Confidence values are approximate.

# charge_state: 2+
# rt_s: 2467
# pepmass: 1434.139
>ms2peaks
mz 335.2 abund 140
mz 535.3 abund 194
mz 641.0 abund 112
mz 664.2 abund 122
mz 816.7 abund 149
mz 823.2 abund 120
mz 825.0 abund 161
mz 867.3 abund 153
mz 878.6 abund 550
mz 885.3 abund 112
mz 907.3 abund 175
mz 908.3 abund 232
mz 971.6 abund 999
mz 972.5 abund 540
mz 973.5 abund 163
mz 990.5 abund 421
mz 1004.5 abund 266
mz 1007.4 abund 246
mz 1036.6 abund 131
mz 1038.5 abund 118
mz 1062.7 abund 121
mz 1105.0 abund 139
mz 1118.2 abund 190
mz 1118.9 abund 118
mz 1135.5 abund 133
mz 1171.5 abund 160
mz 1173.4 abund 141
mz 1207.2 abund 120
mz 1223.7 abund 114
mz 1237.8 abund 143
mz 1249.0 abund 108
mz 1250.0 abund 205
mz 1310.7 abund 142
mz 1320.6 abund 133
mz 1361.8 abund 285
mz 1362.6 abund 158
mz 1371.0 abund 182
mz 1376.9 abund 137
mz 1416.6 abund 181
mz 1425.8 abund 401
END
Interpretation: DIAETESNFESPPGNNEEKDESLTSK [probable]
Chemical formula: C118H183N31O52
Theoretical neutral mass: 2866.2628 Da
Explained intensity: 28%
Backbone bonds with an ion: 11 of 25
Protein match: Inactive tyrosine-protein kinase PEAK1 (Peak1, Q69Z38)
Position in protein: 380-405
Neutral mass: 2866.263 Da
What each peak is: b9-NH3 (990.5); y18^2 (1004.5); b9 (1007.4); y5 (535.3); y8 (907.3); y3 (335.2); y20^2 (1105.0); y25^2 (1376.9); b12 (1320.6); y9 (1036.6); y6 (664.2); y15^2 (823.2); b11 (1223.7)

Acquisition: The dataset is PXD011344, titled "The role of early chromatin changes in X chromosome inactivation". Organism of origin: Mus musculus. Digestion protease: trypsin. Which instrument and fragmentation? Orbitrap Fusion and HCD. The fragment scans are low resolution (about ±0.5 m/z).